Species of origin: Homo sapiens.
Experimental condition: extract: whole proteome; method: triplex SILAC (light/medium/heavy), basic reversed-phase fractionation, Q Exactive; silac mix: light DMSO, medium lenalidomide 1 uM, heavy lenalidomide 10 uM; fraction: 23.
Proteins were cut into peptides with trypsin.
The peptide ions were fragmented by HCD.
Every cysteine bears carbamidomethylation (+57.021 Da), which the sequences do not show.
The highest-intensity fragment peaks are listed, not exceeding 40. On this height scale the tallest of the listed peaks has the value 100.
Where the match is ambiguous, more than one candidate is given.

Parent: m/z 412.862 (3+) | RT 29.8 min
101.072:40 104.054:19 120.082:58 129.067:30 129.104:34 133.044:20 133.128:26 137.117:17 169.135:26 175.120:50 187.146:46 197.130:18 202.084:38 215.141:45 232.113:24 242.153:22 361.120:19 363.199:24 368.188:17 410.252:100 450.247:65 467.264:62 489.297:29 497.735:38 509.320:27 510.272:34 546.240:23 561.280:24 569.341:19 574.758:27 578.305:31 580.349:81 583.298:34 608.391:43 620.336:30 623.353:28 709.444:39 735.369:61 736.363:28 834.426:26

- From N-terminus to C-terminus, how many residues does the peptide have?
  Length: 10 residues.

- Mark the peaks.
  y5 735.37; y1 175.12; a2 101.07; y7^2+ 497.74; b2 129.07; y4 620.34; y3 489.30; y9-17^2+ 574.76; y6 834.43; y8-17^2+ 546.24; imm. C(cam) 133.04; imm. M 104.05; y5^2+ 368.19

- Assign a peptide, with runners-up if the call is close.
  1) AGNCVDMWKR 99%

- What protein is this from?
  Transcription factor SPT20 homolog (SUPT20H, Q8NEM7), residues 286 to 295.

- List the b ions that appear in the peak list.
  b2.

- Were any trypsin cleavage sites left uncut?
  The sequence shows 1: after K9.